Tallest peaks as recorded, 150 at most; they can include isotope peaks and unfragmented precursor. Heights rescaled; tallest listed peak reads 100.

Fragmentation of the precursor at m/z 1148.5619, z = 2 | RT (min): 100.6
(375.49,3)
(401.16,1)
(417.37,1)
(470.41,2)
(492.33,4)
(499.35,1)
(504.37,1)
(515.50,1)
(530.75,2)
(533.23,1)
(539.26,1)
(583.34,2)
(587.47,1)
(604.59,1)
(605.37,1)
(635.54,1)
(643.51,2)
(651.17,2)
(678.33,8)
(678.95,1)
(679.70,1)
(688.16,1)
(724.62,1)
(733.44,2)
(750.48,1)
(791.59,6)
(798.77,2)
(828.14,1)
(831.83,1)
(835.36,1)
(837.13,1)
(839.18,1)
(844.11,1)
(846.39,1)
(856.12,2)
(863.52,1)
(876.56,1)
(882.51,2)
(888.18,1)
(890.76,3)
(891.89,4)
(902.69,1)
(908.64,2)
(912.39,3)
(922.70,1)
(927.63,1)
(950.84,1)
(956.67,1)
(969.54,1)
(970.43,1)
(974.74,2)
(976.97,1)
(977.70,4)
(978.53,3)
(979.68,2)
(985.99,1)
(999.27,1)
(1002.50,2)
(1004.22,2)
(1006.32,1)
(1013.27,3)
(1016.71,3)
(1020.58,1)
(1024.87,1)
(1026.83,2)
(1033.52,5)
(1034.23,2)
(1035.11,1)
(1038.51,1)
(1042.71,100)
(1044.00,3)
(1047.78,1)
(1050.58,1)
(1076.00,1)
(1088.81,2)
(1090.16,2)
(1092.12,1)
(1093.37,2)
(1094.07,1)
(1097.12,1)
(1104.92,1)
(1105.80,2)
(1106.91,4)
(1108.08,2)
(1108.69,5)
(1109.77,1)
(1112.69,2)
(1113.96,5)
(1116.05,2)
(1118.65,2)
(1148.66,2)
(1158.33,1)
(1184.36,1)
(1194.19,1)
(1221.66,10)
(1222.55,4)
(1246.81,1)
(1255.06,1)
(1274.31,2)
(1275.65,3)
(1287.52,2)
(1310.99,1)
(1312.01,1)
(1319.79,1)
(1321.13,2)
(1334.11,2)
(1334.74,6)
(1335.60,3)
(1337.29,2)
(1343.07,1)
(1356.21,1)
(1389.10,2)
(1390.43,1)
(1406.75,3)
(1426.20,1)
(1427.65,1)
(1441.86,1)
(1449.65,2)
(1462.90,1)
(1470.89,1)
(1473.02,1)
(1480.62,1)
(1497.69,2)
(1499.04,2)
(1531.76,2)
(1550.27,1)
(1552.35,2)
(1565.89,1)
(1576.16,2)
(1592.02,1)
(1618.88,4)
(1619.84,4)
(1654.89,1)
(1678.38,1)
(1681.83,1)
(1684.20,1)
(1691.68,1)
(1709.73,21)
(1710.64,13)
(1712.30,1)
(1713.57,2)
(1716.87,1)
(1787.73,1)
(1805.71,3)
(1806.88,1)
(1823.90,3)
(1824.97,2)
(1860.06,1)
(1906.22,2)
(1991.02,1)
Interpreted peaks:
m/z 492.33: y4
m/z 678.33: y5 +W
m/z 791.59: y6 +L
m/z 890.76: y7 +V
m/z 977.70: y8 +S
m/z 1221.66: y10 +DE
m/z 1334.74: y11 +L
m/z 1709.73: y14 +PDY
m/z 1823.90: y15 +N
m/z 1042.71: y17^2+ +PY
m/z 1406.75: b12
m/z 1618.88: b14 +VL
m/z 978.53: y8 isotope
m/z 1222.55: y10 isotope
m/z 1335.60: y11 isotope
m/z 1619.84: b14 isotope
m/z 1710.64: y14 isotope
m/z 1824.97: y15 isotope
Likeliest peptide: LVPYNPDYLDESVLWTESR 99%
Modifications: none; Chemical formula: C105H154N24O34; Explained intensity: 49%; Observed mass: 2295.109 Da

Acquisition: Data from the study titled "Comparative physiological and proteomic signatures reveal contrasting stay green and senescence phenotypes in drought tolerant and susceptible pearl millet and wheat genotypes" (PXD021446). Species in the dataset: Triticum aestivum and [Pennisetum] glaucum subsp. monodii. Sample details: extract: total protein, SDS-PAGE pre-fractionated, in-gel tryptic digest. The protease used was trypsin. Fragmentation: CID; instrument: LTQ Orbitrap Elite. Fragment masses are of low resolution, good to about 0.5 m/z.